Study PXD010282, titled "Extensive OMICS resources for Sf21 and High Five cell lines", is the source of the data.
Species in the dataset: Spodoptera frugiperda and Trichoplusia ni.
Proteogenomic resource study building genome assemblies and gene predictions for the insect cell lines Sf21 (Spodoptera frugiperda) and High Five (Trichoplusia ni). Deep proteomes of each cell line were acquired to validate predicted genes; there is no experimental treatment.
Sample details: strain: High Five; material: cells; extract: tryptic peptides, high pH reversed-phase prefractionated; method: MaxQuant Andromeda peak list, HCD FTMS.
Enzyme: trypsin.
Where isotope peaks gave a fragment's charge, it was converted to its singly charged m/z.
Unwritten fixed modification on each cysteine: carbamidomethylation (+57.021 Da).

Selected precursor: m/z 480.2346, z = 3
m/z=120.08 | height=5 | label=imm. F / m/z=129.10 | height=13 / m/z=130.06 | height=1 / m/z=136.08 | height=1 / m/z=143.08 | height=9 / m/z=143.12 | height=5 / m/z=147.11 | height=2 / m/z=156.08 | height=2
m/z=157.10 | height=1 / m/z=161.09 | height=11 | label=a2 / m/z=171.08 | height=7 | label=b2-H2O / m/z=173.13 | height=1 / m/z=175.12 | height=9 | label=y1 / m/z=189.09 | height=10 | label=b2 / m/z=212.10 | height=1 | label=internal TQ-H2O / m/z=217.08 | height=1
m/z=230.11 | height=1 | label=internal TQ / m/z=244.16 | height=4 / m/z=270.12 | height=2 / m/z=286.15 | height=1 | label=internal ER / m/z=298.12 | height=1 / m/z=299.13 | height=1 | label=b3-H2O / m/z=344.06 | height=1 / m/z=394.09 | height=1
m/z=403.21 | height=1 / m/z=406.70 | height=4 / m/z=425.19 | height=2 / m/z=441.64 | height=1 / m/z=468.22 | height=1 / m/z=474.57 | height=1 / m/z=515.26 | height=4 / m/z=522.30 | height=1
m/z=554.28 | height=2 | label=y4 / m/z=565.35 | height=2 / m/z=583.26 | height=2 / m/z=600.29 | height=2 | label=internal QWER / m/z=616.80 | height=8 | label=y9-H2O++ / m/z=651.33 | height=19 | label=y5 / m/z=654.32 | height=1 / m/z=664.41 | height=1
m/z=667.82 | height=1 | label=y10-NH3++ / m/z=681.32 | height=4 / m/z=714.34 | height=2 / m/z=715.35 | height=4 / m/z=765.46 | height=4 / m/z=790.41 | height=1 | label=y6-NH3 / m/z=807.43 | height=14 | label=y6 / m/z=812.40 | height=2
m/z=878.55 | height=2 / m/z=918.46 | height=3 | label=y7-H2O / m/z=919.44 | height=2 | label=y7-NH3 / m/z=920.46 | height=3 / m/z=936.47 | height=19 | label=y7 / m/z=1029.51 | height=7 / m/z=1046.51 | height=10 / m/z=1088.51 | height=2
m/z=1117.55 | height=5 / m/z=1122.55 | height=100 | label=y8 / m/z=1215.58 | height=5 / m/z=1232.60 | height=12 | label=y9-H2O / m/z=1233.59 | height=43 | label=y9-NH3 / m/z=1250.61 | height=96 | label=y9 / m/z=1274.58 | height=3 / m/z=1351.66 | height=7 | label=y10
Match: STQWERPTFMR (confident)
Calculated monoisotopic mass: 1437.6823 Da
Share of listed intensity explained: 76%
Bonds covered: 8 of 10
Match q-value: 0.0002
Protein match: HECT-type E3 ubiquitin transferase (LOC113502173, A0A7E5WG54)
Species: Trichoplusia ni
Stretches of unproven order: T8-M10